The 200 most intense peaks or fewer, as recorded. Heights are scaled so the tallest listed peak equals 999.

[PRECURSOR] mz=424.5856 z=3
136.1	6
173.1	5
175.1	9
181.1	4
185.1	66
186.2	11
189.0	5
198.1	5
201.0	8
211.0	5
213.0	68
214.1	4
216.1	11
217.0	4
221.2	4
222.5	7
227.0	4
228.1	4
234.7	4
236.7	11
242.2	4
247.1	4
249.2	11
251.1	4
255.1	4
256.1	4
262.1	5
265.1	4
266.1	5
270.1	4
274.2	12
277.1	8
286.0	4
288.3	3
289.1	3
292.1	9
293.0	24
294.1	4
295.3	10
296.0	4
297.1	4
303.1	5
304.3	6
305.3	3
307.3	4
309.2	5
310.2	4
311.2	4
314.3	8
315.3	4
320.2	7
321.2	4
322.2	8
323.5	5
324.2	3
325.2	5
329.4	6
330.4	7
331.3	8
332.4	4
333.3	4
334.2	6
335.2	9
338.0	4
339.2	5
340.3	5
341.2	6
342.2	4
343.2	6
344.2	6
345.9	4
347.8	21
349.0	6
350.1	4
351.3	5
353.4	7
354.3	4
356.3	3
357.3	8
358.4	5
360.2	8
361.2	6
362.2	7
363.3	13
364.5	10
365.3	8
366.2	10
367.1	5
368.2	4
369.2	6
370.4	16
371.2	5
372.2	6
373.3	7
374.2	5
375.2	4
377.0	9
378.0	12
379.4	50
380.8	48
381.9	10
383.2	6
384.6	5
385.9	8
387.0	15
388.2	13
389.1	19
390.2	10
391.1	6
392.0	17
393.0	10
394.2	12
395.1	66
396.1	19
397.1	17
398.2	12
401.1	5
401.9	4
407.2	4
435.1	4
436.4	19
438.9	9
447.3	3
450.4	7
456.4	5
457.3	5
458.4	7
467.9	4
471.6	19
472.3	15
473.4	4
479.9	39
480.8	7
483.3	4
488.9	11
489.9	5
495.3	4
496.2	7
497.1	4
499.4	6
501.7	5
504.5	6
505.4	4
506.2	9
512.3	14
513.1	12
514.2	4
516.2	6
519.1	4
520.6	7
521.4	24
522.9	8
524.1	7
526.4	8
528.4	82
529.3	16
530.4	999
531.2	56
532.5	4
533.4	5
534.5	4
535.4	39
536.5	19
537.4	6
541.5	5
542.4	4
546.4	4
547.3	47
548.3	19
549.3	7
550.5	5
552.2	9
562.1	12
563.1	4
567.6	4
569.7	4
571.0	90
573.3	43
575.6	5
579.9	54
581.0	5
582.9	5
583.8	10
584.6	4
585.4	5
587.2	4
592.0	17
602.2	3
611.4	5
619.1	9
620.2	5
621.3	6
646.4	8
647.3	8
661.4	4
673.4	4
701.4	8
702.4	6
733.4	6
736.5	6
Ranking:
1. LVTSLANELRR, 99%
Mods: none
Elemental formula: C54H98N18O17
Calculated mass: 1270.7357 Da
Precursor error: -0.6 ppm
Share of listed intensity explained: 45%
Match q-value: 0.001
Observed mass: 1270.735 Da
Residues whose order the peaks leave open: S4-N7, E8-R11
Annotated peaks:
mz,ion
185.1,a2+
213.0,b2+
479.9,y8++
521.4,y9-H2O++
530.4,y9++
571.0,y10-H2O++
573.3,y4+
579.9,y10++

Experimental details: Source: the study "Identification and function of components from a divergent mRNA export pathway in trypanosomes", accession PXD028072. The sample is from Trypanosoma cruzi Dm28c. Protease used: trypsin. Spectra from LTQ Orbitrap XL ETD. Fragment tolerance: 0.5 m/z.